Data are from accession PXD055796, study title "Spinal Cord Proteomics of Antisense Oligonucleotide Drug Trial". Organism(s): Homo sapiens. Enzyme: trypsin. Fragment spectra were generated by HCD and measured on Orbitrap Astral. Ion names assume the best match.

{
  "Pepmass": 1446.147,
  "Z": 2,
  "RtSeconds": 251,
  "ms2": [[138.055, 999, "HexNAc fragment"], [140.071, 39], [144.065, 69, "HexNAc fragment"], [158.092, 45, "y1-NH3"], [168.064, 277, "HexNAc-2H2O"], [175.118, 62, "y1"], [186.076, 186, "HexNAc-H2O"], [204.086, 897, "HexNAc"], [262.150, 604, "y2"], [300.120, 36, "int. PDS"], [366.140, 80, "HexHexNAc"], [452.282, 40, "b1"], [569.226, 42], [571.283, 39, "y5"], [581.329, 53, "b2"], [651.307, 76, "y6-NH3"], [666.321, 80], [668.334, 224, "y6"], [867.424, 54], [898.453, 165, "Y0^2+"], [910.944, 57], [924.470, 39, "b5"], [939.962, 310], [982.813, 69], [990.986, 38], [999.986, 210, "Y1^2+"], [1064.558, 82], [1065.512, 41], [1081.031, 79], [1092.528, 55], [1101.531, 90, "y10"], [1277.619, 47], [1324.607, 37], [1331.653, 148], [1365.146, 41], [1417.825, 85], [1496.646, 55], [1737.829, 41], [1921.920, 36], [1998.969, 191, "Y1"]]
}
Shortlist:
1) [TMTpro]-FEN[Glycan:HexNAc3Hex3]QTGFPPPDSR (0.90)
Elemental formula: C116[13C]7H188N22[15N]2O55
Bond coverage: 8 of 12
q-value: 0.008
Source protein: Versican core protein (VCAN, P13611)
Protein positions: 328-340
Observed mass: 2890.279 Da
Order taken from the database: Q4-T5, G6-F7, P9-D11